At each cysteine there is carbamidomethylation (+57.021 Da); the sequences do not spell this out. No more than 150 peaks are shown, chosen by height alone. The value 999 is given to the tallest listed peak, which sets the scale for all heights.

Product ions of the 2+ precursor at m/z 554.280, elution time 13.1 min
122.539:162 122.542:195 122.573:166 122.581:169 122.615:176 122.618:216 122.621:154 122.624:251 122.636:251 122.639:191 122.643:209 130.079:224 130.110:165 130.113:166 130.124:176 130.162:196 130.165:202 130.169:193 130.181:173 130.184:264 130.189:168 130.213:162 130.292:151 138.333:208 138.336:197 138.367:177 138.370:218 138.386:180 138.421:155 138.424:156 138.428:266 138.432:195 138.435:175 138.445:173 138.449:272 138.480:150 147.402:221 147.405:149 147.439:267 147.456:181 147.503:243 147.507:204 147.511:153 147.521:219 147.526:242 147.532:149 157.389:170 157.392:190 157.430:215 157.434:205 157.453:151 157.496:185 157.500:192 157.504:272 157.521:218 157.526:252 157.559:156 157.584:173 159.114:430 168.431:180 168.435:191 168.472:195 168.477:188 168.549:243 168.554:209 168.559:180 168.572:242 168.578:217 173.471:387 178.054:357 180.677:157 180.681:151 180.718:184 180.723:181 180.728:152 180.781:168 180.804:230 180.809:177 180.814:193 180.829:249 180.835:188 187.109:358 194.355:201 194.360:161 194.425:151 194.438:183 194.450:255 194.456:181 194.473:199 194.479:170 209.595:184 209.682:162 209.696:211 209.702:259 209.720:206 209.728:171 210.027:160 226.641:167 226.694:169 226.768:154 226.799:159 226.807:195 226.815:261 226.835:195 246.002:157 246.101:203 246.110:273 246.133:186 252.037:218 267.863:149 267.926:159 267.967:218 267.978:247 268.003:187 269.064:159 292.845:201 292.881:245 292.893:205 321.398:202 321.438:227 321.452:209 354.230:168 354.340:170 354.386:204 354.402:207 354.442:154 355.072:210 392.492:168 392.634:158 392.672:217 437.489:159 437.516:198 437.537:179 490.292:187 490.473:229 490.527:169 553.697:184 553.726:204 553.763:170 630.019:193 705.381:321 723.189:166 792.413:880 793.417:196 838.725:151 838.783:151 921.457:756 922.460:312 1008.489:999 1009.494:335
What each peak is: 490.29 y_4 | 705.38 y_6 +TN | 792.41 y_7 +S | 921.46 y_8 +E | 1008.49 y_9 +S | 187.11 b_2 +VS | 159.11 a_2 | 793.42 y_7 iso1 | 922.46 y_8 iso1 | 1009.49 y_9 iso1
Peptide call: VSESTNETLK
Probability correct: 0.98
Elemental formula: C45H78N12O20
Monoisotopic mass: 1106.5455 Da
Bonds covered: 5 of 9
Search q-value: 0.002
Precursor neutral mass: 1106.545 Da

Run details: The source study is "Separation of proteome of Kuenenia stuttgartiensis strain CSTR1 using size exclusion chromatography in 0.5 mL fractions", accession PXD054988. Taxon: Candidatus Kuenenia stuttgartensis. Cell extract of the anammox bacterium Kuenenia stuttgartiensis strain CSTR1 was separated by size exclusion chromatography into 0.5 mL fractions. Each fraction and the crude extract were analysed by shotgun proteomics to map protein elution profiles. Sample details: run type: fraction series; strain: CSTR1; material: cell extract; extract: size exclusion fraction F4 (0.5 mL); fraction: F4. The sample was digested using trypsin. Acquisition: HCD on Orbitrap Fusion.